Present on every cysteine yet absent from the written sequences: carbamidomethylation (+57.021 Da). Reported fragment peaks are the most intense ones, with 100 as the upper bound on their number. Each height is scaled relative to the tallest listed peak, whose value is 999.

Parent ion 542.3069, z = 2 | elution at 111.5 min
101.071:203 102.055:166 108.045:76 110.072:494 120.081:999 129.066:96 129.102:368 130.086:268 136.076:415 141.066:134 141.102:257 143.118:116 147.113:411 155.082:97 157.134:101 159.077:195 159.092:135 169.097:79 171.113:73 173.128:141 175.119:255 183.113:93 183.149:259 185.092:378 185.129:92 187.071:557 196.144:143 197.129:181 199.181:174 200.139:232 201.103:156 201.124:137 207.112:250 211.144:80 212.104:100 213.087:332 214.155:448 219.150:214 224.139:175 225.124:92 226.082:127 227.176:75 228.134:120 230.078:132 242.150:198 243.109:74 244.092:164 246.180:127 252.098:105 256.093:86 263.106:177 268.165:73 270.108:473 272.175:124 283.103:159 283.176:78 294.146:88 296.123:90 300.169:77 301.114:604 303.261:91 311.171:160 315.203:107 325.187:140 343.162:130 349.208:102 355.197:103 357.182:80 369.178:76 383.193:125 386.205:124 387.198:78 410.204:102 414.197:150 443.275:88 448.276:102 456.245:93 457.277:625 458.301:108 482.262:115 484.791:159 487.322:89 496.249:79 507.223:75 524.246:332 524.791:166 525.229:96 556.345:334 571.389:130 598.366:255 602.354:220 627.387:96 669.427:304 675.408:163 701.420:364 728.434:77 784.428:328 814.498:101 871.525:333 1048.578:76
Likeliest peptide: DPGLVDQLVK
Reliability: secure
Mods: none
Formula: C48H82N12O16
Intensity explained: 23%
Backbone bonds with an ion: 8 of 9
Measured neutral mass: 1082.599 Da
Residues the ladder does not order: Q7-L8
Peak annotations: imm. Q = 101.071 | y1-H2O = 129.102 | y1-NH3 = 130.086 | y1 = 147.113 | a2 = 185.092 | b2 = 213.087 | y2 = 246.180 | b3-H2O = 252.098 | b3 = 270.108 | a4 = 355.197 | b4 = 383.193 | b5 = 482.262 | y9 2+ = 484.791 | y4 = 487.322 | y5 = 602.354 | y6 = 701.420 | y7 = 814.498 | y8 = 871.525

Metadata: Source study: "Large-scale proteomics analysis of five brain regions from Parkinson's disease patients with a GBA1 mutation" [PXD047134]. The origin of the sample is Homo sapiens. Conditions of this sample: material: brain tissue; clinical group: idiopathic Parkinson's disease. Peptides were generated by digestion with trypsin. Instrument: Q Exactive HF; fragmentation: HCD.